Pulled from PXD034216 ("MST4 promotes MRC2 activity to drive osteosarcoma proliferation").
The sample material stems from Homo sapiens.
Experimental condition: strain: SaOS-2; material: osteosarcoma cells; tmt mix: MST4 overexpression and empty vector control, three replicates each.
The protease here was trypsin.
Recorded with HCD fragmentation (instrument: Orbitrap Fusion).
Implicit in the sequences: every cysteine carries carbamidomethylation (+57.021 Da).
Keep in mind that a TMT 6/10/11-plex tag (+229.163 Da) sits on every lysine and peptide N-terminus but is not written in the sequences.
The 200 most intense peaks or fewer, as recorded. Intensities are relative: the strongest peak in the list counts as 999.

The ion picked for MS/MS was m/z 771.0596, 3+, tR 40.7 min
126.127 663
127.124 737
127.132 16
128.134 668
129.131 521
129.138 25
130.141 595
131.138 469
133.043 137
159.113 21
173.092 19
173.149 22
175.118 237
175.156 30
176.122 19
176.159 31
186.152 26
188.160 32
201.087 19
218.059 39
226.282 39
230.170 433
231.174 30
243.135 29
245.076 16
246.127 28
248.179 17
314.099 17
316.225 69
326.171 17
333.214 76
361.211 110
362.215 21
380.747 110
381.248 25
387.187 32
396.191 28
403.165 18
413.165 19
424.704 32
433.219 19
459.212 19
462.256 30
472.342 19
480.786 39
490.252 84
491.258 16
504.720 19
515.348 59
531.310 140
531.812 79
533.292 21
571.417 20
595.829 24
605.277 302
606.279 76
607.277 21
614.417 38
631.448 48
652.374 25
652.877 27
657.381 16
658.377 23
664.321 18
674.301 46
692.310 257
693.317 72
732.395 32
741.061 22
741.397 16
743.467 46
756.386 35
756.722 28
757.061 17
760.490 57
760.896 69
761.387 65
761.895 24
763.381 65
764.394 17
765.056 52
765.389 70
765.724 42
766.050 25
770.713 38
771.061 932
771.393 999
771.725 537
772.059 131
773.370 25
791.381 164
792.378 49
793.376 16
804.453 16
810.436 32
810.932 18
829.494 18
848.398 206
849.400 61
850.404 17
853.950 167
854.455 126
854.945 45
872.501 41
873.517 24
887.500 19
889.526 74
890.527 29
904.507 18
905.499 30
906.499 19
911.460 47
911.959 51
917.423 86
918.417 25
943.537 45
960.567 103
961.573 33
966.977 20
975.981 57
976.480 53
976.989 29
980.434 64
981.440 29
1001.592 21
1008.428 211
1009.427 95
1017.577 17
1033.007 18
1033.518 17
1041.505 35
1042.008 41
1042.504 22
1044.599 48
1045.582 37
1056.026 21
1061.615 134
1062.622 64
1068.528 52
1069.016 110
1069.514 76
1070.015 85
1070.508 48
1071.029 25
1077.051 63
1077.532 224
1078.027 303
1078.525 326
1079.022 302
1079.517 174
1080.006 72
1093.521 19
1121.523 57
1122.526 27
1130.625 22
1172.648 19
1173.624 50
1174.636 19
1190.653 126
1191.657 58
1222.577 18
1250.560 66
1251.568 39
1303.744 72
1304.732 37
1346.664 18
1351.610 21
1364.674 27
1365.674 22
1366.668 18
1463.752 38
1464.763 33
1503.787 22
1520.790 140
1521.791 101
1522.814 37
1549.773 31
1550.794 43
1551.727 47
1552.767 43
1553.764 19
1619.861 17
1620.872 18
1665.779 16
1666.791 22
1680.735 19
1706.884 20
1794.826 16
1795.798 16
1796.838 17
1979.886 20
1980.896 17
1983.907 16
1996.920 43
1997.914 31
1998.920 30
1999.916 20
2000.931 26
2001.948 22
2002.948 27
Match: MEDSVGCLETAEEVKR (confidence 99%)
Modified residues: only the fixed ones
Molecular formula: C90[13C]8H165N23[15N]2O34S2
Error: -1.4 ppm
Intensity explained: 78%
Bond coverage: 14 of 15
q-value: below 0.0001
Species: Homo sapiens
Matched peaks: [(126.127, "tag reporter"), (127.124, "tag reporter"), (127.132, "tag reporter"), (128.134, "tag reporter"), (129.131, "tag reporter"), (129.138, "tag reporter"), (130.141, "tag reporter"), (131.138, "tag reporter"), (133.043, "Imm-C(cam)"), (173.092, "TA internal"), (175.118, "y1"), (176.122, "y1 13C"), (201.087, "AE internal"), (218.059, "GC internal"), (230.170, "intact tag"), (231.174, "intact tag 13C"), (243.135, "LE internal"), (245.076, "ED internal"), (316.225, "y3²⁺"), (333.214, "a1"), (361.211, "b1"), (362.215, "b1 13C"), (380.747, "y4²⁺"), (381.248, "y4²⁺ 13C"), (403.165, "CLE internal"), (462.256, "a2"), (480.786, "y6²⁺"), (490.252, "b2"), (491.258, "b2 13C"), (515.348, "y2-NH3"), (531.310, "y7²⁺"), (531.812, "y7²⁺ 13C"), (595.829, "y8²⁺"), (605.277, "b3"), (606.279, "b3 13C"), (607.277, "b3 13C2"), (614.417, "y3-NH3"), (631.448, "y3"), (652.374, "y9²⁺"), (652.877, "y9²⁺ 13C"), (674.301, "b4-H2O"), (692.310, "b4"), (693.317, "b4 13C"), (732.395, "y10²⁺"), (743.467, "y4-NH3"), (760.490, "y4"), (760.896, "y11²⁺"), (763.381, "a5"), (765.056, "precursor-H2O³⁺"), (765.389, "precursor-H2O³⁺ 13C"), (765.724, "precursor-H2O³⁺ 13C2"), (771.061, "precursor³⁺"), (771.393, "precursor³⁺ 13C"), (771.725, "precursor³⁺ 13C2"), (772.059, "precursor³⁺ 13C3"), (773.370, "b5-H2O"), (791.381, "b5"), (792.378, "b5 13C"), (793.376, "b5 13C2"), (810.436, "y12²⁺"), (810.932, "y12²⁺ 13C"), (848.398, "b6"), (849.400, "b6 13C"), (850.404, "b6 13C2"), (853.950, "y13²⁺"), (854.455, "y13²⁺ 13C"), (872.501, "y5-NH3"), (889.526, "y5"), (890.527, "y5 13C"), (911.460, "y14²⁺"), (911.959, "y14²⁺ 13C"), (943.537, "y6-NH3"), (960.567, "y6"), (961.573, "y6 13C"), (966.977, "y15-H2O²⁺"), (975.981, "y15²⁺"), (976.480, "y15²⁺ 13C"), (976.989, "y15²⁺ 13C2"), (980.434, "a7"), (981.440, "a7 13C"), (1008.428, "b7"), (1009.427, "b7 13C"), (1044.599, "y7-NH3"), (1061.615, "y7"), (1062.622, "y7 13C"), (1069.016, "b15²⁺"), (1069.514, "b15²⁺ 13C"), (1070.015, "b15²⁺ 13C2"), (1070.508, "b15²⁺ 13C3"), (1093.521, "a8"), (1121.523, "b8"), (1122.526, "b8 13C"), (1172.648, "y8-H2O"), (1173.624, "y8-NH3"), (1174.636, "y8-NH3 13C"), (1190.653, "y8"), (1191.657, "y8 13C"), (1250.560, "b9"), (1251.568, "b9 13C"), (1303.744, "y9"), (1351.610, "b10"), (1463.752, "y10"), (1464.763, "y10 13C"), (1520.790, "y11"), (1521.791, "y11 13C"), (1619.861, "y12"), (1620.872, "y12 13C"), (1680.735, "b13"), (1706.884, "y13")]